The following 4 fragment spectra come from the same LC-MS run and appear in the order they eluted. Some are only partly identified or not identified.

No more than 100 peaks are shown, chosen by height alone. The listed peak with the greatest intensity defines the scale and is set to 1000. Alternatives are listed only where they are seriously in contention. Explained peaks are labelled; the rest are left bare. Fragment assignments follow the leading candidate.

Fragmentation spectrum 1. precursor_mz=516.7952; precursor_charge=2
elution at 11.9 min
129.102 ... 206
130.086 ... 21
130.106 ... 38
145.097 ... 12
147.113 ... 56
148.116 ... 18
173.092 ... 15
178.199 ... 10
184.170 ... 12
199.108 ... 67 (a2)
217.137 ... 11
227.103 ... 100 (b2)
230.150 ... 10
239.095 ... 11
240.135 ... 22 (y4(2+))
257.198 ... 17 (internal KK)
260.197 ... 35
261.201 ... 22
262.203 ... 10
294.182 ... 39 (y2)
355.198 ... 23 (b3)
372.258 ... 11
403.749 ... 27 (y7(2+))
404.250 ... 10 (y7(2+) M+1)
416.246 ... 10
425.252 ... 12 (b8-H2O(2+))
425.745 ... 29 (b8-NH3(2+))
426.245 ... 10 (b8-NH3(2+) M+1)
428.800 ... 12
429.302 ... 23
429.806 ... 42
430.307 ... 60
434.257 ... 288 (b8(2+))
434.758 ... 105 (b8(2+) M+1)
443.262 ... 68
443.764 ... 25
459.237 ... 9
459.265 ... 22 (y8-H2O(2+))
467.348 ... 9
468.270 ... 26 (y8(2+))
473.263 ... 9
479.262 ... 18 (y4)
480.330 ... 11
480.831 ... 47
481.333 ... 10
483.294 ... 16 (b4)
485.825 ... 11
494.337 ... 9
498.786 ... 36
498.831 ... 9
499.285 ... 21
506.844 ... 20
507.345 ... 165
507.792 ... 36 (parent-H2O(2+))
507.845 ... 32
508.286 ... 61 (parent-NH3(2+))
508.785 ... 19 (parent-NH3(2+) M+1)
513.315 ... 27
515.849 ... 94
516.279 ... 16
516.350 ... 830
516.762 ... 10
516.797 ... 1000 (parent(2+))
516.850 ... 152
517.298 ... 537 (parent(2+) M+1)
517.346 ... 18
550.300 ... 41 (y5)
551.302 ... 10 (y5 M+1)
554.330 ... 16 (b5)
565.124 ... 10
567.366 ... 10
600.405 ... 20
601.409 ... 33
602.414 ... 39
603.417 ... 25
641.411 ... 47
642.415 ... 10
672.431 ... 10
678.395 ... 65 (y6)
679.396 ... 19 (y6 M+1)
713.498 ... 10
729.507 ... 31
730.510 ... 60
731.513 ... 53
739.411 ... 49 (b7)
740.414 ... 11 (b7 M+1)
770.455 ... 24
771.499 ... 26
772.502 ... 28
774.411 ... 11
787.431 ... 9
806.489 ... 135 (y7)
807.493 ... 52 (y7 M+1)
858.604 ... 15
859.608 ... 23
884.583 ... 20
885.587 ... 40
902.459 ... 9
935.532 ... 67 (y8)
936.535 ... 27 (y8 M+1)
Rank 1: PEKKAGQKF (95%)
Formula: C47H77N13O13
Matched intensity: 51%

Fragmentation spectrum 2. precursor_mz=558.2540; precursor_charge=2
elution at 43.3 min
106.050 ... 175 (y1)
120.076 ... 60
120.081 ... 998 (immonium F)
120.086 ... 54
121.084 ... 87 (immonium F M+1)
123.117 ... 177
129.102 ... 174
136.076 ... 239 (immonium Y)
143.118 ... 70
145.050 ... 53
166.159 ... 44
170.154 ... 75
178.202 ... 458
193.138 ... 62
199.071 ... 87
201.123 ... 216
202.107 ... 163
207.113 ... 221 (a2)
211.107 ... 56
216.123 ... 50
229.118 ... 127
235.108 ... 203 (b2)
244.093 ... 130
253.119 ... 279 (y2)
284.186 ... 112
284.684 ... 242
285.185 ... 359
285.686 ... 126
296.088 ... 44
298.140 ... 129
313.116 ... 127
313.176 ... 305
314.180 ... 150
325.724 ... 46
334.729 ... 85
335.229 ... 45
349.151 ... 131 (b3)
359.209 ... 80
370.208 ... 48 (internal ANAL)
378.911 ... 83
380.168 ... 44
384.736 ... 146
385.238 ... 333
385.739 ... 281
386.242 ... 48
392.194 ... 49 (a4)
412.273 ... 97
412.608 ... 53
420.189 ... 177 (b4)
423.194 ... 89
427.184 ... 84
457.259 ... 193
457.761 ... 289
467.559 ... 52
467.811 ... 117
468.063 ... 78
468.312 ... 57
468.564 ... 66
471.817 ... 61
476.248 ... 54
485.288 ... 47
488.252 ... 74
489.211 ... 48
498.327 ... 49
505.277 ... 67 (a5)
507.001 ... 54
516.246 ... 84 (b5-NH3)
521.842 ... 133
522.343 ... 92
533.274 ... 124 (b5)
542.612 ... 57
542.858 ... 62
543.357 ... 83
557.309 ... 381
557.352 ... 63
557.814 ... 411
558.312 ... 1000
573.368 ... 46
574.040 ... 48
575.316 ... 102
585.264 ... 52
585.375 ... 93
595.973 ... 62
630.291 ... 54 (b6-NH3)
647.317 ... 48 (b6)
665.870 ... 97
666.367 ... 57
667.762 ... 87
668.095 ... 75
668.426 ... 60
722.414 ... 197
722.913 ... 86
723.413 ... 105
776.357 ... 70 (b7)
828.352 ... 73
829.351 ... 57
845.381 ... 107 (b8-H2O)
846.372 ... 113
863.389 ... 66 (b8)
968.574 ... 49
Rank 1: YANALNESFS (99%)
Formula: C49H70N12O18
Matched intensity: 24%

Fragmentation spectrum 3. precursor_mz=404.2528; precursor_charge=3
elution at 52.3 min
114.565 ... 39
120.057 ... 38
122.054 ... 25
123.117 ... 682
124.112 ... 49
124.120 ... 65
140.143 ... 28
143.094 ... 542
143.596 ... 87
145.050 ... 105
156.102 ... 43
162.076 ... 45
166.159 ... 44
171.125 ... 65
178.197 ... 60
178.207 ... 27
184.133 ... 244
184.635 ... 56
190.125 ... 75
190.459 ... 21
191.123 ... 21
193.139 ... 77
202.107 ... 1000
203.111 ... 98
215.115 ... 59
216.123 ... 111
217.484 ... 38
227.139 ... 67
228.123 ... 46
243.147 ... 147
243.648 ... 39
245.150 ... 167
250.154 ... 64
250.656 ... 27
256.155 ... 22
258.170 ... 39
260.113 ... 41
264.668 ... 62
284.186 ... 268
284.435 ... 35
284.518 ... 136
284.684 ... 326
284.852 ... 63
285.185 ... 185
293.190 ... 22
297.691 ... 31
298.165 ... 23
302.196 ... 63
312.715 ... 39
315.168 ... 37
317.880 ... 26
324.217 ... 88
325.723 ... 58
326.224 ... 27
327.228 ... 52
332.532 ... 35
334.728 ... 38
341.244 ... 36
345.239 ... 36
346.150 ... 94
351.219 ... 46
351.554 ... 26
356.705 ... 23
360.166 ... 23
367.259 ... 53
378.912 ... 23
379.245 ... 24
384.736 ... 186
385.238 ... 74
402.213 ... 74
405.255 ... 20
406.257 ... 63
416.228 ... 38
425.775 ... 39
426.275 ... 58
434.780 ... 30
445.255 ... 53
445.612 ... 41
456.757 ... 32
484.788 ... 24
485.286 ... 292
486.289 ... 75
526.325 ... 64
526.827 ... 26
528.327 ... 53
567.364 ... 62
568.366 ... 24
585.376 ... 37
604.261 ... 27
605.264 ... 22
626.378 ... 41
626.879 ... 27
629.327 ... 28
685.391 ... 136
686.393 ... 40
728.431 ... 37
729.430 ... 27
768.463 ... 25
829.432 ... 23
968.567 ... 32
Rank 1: no confident match

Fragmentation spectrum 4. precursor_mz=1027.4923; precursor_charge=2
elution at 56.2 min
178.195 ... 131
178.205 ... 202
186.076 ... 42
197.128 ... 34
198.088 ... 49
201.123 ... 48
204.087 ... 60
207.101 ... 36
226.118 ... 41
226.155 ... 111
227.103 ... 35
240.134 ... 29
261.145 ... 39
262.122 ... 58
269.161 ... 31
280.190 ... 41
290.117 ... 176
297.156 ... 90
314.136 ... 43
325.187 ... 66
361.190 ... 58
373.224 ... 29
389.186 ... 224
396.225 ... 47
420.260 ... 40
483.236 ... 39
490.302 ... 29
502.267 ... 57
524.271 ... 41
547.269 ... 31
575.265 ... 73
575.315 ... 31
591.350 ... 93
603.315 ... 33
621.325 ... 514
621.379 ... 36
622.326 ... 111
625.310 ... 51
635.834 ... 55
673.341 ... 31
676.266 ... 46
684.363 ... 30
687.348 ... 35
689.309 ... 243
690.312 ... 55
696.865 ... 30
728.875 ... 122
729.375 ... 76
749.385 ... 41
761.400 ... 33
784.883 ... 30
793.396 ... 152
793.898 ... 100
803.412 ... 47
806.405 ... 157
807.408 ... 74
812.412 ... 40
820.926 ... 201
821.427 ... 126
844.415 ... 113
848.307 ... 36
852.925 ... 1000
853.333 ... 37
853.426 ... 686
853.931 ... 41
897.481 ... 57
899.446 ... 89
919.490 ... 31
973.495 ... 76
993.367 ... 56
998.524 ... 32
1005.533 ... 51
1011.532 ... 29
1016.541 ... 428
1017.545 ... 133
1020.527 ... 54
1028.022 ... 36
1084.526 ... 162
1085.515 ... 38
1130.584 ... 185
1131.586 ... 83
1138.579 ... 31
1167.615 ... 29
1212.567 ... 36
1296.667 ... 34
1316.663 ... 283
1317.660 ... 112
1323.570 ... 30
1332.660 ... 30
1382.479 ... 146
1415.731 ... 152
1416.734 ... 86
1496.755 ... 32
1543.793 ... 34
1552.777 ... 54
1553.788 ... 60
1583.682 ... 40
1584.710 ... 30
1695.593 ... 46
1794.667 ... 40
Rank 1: not identified

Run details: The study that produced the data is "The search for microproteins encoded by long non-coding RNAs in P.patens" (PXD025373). The sample material stems from Physcomitrium patens. Sample conditions: material: gametophore; extract: endogenous peptides. Which protease was used? None; the peptides were measured undigested. The mass spectrometer used was Q Exactive HF, with HCD as the fragmentation method.